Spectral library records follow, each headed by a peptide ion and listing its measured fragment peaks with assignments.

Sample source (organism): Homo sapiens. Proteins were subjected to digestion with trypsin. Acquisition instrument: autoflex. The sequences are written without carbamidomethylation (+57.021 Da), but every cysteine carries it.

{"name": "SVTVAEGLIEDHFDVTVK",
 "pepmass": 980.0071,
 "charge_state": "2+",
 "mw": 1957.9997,
 "mz_array": [201.119,270.138,270.148,347.228,359.203,369.214,387.220,414.231,440.245,446.292,458.256,499.260,505.260,525.267,553.273,561.325,570.294,578.252,587.293,589.245,610.301,626.317,640.337,644.316,649.380,687.364,687.848,708.386,739.396,740.404,757.401,786.882,804.894,828.382,845.444,848.417,852.438,852.470,857.415,857.919,870.483,886.958,892.959,942.454,955.937,958.489,961.476,962.479,963.468,970.995,973.499,976.415,978.274,1023.547,1067.517,1089.528,1090.515,1127.507,1128.498,1203.586,1212.656,1372.713,1376.555,1672.880],
 "intensity_array": [428,756,294,283,283,428,208,314,597,220,303,311,191,277,325,300,388,211,571,203,354,911,168,263,217,308,228,200,174,425,454,428,297,177,291,217,402,188,240,285,203,397,362,240,303,171,217,237,183,579,314,160,166,163,168,668,999,206,217,160,217,288,214,245],
 "assignment": ["","","b3-H2O","y3","","b4-H2O","b4","","b5-H2O","y4","b5","","","","","y5","","","b6","","","b12^2+","","b7","","","","y6","b8-H2O","","b8","y14^2+","","","y7","b16-H2O^2+","","b9-H2O","b16^2+","b16^2+ isotope","b9","y16^2+","","y8-H2O","","","","","","precursor-H2O^2+","","","","","","y9","","","","","","y12","",""]}
Match probability: 99%